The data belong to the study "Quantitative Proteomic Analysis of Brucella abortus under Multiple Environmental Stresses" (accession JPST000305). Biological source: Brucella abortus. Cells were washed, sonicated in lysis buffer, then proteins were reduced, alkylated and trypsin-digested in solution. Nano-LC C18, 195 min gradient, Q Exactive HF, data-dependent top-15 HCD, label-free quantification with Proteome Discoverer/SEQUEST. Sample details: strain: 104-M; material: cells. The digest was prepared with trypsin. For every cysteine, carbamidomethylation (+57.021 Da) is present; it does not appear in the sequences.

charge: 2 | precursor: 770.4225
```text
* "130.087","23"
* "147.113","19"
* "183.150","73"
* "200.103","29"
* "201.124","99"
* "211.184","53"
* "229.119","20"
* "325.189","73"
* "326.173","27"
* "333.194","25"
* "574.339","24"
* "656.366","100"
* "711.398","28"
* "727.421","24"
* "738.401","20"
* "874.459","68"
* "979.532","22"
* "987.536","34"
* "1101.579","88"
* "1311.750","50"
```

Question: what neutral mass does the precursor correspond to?
Computed: 1538.830 Da. Method: (m/z − 1.00728) × 2.

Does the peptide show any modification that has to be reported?
None to report.

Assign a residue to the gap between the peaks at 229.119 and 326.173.
Measured gap 97.054 versus residue mass 97.053: a match to proline (P).

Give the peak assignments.
147.113 (y1+) | 333.194 (y2+) | 574.339 (y4+) | 711.398 (y5+) | 874.459 (y6+) | 987.536 (y7+) | 1101.579 (y8+) | 656.366 (y10++) | 229.119 (b2+) | 326.173 (b3+) | 130.087 (y1-NH3+) | 201.124 (a2+) | 325.189 (internal-PLN) | 738.401 (internal-PLNLYH)

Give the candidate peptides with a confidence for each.
DLPLNLYHIQWK - 99%